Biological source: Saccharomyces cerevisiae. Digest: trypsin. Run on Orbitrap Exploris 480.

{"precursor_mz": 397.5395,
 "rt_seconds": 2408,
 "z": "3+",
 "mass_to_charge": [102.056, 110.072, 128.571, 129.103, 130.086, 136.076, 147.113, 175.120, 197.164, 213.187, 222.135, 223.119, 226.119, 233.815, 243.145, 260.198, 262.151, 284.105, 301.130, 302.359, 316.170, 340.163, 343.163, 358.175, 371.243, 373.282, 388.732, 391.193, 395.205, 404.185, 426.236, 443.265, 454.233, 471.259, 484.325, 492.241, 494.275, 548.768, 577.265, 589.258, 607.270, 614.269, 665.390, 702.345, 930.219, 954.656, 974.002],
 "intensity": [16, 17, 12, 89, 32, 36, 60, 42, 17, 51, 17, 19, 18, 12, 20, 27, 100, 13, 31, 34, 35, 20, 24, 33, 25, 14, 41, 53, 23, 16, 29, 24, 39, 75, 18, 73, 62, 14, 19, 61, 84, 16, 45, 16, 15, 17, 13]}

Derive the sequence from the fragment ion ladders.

The precursor, m/z 397.5395 with charge state 3+, has neutral mass 1189.597 Da.

y series, read from the C-terminus, starting from water plus a proton (19.018):
y1 175.120: +156.102 = R
y2 262.151: +87.031 = S
y3 391.193: +129.042 = E
y4 492.241: +101.048 = T
y5 607.270: +115.029 = D
Remaining mass between the last y ion and MH+: 583.33 = a gap (residues unknown)

Take a proton (1.007) as the start and read the b series from the N-terminus:
b2 243.145: +242.138 = tentatively E + L/I, or K + N, order unknown
b3 358.175: +115.030 = D
b4 471.259: +113.084 = L/I

Given the precursor mass, the b ion at 471.259 and the y ion at 607.270 break bonds that are 113.08 apart: L/I

Result: {242.138}DLLDTESR, incomplete where a mass is shown. L stands for leucine or isoleucine, which have the same mass.

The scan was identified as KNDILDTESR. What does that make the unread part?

- KN: calculated 242.138, observed 242.138
The whole peptide comes to 1189.594 Da, against 1189.597 measured.

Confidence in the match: secure
Identified fragments: 102.06 [imm(E)], 175.12 [y1], 226.12 [b2-NH3], 243.15 [b2], 262.15 [y2], 340.16 [b3-H2O], 343.16 [int(NDI)], 358.18 [b3], 391.19 [y3], 443.27 [a4], 454.23 [b4-NH3], 471.26 [b4], 492.24 [y4], 589.26 [y5-H2O], 607.27 [y5], 702.35 [y6-H2O]